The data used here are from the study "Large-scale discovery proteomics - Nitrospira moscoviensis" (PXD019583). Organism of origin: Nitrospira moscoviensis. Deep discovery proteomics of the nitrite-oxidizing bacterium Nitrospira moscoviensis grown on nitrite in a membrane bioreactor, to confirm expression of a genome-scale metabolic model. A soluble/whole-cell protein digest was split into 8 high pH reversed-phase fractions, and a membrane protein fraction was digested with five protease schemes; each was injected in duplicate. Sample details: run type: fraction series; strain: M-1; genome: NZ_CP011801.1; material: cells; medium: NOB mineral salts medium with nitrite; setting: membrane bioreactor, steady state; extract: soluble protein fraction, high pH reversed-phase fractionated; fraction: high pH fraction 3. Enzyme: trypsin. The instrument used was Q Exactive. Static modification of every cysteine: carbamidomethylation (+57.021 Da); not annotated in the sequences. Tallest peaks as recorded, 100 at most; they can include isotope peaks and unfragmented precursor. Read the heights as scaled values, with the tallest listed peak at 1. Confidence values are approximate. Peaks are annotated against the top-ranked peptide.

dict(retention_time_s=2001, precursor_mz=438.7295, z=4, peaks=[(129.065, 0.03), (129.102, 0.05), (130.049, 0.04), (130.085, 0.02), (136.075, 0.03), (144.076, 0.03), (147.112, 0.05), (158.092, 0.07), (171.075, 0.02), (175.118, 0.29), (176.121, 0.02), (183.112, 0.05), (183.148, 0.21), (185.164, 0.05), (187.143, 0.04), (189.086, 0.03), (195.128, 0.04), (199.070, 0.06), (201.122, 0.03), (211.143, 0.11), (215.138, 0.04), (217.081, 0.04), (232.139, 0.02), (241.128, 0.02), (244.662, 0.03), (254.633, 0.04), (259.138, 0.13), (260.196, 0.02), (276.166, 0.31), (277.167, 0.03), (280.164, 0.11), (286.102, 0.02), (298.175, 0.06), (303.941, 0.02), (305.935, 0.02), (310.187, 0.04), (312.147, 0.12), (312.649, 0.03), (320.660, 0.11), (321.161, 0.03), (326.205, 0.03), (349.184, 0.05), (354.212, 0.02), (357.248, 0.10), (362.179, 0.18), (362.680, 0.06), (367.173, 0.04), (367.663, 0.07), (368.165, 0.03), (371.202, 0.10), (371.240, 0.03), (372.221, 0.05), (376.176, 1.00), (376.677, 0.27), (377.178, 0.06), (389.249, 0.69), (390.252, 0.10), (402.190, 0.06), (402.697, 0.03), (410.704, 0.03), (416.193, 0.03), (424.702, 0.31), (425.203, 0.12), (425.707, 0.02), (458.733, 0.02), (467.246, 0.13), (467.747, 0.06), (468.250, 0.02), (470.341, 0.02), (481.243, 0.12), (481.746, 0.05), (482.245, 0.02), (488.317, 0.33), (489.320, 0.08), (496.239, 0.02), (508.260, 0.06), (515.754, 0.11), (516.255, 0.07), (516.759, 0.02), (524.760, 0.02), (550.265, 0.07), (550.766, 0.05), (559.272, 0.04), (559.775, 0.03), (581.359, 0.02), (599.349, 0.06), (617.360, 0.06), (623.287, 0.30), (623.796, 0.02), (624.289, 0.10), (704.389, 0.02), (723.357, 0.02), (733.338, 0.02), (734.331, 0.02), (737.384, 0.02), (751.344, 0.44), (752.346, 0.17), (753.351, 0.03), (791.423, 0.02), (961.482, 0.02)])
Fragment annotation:
* 158.092 = y1-NH3
* 175.118 = y1
* 176.121 = y1 iso1
* 183.112 = internal-LS-H2O
* 183.148 = internal-PL-CO
* 187.143 = internal-LT-CO
* 189.086 = internal-SE-CO
* 195.128 = y3++
* 199.070 = internal-SE-H2O
* 201.122 = internal-LS
* 211.143 = internal-PL
* 215.138 = internal-LT
* 217.081 = internal-SE
* 244.662 = y4++
* 254.633 = b4++
* 259.138 = y2-NH3
* 276.166 = y2
* 277.167 = y2 iso1
* 280.164 = internal-PLS-H2O
* 298.175 = internal-PLS
* 312.147 = b5++
* 312.649 = b5++ iso1
* 367.173 = b6-H2O++
* 367.663 = b6-NH3++
* 368.165 = b6-NH3++ iso1
* 371.202 = b3
* 371.240 = y3-H2O
* 372.221 = y3-NH3
* 376.176 = b6++
* 376.677 = b6++ iso1
* 377.178 = b6++ iso2
* 389.249 = y3
* 390.252 = y3 iso1
* 416.193 = b7-NH3++
* 424.702 = b7++
* 425.203 = b7++ iso1
* 425.707 = b7++ iso2
* 481.243 = b8++
* 481.746 = b8++ iso1
* 482.245 = b8++ iso2
* 488.317 = y4
* 489.320 = y4 iso1
* 508.260 = b4
* 515.754 = b9-H2O++
* 516.255 = b9-H2O++ iso1
* 516.759 = b9-H2O++ iso2
* 524.760 = b9++
* 559.272 = b10-H2O++
* 559.775 = b10-H2O++ iso1
* 599.349 = y5-H2O
* 617.360 = y5
* 623.287 = b5
* 624.289 = b5 iso1
* 704.389 = y6
* 733.338 = b6-H2O
* 751.344 = b6
* 752.346 = b6 iso1
* 753.351 = b6 iso2
* 791.423 = y7
* 961.482 = b8
Candidates, best first: {"RVDHDQPLSSEVLTR": 0.99}
Modifications: none; Theoretical neutral mass: 1750.8962 Da; Precursor error: -4.2 ppm; Intensity explained: 80%; Cleavages seen: 12 of 14; Order not fixed by the main ion series: R1-D3